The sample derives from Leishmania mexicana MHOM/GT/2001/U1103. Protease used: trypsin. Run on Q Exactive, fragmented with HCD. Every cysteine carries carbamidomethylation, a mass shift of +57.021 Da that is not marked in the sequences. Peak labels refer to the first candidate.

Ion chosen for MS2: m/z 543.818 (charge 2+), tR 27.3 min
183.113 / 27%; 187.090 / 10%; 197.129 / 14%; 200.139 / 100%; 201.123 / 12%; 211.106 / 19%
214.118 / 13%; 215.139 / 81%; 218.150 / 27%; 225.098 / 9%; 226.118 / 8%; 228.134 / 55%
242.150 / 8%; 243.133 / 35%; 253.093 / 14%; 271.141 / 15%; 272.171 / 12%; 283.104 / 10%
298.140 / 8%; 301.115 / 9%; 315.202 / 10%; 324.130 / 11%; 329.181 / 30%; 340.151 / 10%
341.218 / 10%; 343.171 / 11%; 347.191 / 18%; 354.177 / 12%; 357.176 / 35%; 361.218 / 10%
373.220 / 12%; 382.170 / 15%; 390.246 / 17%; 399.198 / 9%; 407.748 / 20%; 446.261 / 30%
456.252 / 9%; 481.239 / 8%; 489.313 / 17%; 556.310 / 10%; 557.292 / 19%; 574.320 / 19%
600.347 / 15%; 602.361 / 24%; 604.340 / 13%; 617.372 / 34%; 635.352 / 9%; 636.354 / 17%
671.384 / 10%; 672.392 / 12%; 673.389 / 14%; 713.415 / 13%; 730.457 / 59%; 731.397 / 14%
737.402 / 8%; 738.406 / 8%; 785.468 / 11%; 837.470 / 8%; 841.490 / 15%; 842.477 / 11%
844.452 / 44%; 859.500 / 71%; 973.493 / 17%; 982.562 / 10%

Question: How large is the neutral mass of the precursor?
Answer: 1085.621 Da, from (m/z − 1.00728) × 2.

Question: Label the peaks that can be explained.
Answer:
200.14,a2
211.11,b2-NH3
228.13,b2
329.18,a3
340.15,b3-NH3
341.22,internal LQV
357.18,b3
373.22,y3-NH3
390.25,y3
489.31,y4
600.35,y5-NH3
617.37,y5
730.46,y6
841.49,y7-H2O
842.48,y7-NH3
859.50,y7

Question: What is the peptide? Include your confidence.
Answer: NLELQVSRK
Match confidence: near certain, 99%

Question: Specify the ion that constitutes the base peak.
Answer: At m/z 200.139 the ion is a2, which denotes the first 2 residues (NL), charge 1+, minus CO.

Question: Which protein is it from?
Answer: Uncharacterized protein (LMXM_23_0080, E9AW08), residues 29 to 37.

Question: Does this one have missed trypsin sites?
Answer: The peptide has 1, after R8.